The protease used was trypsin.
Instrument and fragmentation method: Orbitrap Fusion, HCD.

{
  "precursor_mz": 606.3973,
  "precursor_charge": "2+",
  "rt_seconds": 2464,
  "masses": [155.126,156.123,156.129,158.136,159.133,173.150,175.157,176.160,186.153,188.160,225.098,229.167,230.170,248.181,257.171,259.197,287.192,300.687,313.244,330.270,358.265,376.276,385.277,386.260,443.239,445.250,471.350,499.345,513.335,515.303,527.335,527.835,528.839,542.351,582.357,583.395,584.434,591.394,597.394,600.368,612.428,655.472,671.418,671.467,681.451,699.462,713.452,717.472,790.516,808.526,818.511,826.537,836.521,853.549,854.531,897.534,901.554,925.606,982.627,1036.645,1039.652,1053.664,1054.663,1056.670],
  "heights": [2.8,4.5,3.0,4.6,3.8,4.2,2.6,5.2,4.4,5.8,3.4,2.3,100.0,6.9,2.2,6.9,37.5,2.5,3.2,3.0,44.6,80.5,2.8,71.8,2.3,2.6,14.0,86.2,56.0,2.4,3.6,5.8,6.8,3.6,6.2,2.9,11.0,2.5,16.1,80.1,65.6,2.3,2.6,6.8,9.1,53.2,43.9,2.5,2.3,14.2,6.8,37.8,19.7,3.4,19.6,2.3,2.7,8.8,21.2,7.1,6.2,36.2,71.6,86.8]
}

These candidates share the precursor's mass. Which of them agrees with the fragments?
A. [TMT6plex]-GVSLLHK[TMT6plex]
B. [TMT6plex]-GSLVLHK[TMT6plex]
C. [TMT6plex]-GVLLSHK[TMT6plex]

It's C: [TMT6plex]-GVLLSHK[TMT6plex].

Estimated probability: 99%
Identified fragments:
225.098 → int(SH)
230.170 → cleaved tag
259.197 → a1
287.192 → b1
358.265 → a2
376.276 → y1
386.260 → b2
471.350 → a3
499.345 → b3
513.335 → y2
582.357 → y3-H2O
584.434 → a4
597.394 → p-H2O++
600.368 → y3
612.428 → b4
671.467 → a5
681.451 → b5-H2O
699.462 → b5
713.452 → y4
808.526 → y5-H2O
818.511 → b6-H2O
826.537 → y5
836.521 → b6
925.606 → y6